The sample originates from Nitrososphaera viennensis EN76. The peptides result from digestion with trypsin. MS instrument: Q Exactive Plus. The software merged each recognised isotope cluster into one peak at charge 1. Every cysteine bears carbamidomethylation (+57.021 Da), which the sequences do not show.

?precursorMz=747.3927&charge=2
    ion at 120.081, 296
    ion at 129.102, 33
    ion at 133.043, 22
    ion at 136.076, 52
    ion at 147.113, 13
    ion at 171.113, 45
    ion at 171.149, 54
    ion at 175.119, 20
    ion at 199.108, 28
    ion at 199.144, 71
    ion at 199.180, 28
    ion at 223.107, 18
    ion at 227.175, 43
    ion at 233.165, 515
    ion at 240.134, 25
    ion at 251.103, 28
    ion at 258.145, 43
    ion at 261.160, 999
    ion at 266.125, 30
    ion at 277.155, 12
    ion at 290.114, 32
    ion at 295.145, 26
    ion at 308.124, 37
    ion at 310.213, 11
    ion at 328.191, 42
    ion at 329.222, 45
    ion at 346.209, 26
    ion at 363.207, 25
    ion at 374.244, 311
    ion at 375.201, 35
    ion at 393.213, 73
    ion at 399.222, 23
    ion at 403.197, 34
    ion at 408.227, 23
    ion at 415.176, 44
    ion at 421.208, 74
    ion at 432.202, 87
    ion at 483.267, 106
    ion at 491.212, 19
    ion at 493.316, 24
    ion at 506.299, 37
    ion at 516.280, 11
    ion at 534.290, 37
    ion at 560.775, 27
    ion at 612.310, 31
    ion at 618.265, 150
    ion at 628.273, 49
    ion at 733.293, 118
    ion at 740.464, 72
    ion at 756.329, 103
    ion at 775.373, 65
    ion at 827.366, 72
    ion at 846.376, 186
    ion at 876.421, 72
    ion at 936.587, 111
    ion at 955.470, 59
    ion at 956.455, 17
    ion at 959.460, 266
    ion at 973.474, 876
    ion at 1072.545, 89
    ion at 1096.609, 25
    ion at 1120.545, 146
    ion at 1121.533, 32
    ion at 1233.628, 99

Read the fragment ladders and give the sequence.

Precursor neutral mass is 1492.771 Da (m/z 747.3927, charge state 2+).

y fragments, read from the C-terminus, starting with one water and one proton (19.018):
y1 147.113: +128.095 = K
y3 346.209: +199.096 = maybe A + Q; order not shown
y4 483.267: +137.058 = H
y5 612.310: +129.043 = E
y6 775.373: +163.063 = Y
y7 876.421: +101.048 = T
y8 973.474: +97.053 = P
y9 1120.545: +147.071 = F
y10 1233.628: +113.083 = L/I
Between the last y ion and the whole peptide (MH+): 260.15 = maybe F + L/I; order not shown

b ions read from the N-terminal end; the starting point is a proton (1.007):
b2 261.160: +260.153 = maybe F + L/I; order not shown
b3 374.244: +113.084 = L/I

What the steps support is {260.153}LFPTYEH{199.096}K; they leave the rest open. I and L are not distinguished.

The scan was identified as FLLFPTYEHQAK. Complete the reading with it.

260.153 Da is FL, whose residues add up to 260.152.
199.096 Da is QA, whose residues add up to 199.096.
Its calculated mass is 1492.771 Da, and the precursor gives 1492.771.

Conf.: 99%
Interpreted peaks: 147.113 (y1), 346.209 (y3), 483.267 (y4), 612.310 (y5), 775.373 (y6), 876.421 (y7), 973.474 (y8), 1120.545 (y9), 560.775 (y9²⁺), 1233.628 (y10), 261.160 (b2), 374.244 (b3), 129.102 (y1-H2O), 955.470 (y8-H2O), 956.455 (y8-NH3), 233.165 (a2), 171.113 (internal PT-CO), 199.108 (internal PT), 199.180 (internal LL-CO), 227.175 (internal LL), 266.125 (internal HQ), 491.212 (internal PTYE), 628.273 (internal PTYEH), 756.329 (internal PTYEHQ), 120.081 (Imm-F), 136.076 (Imm-Y)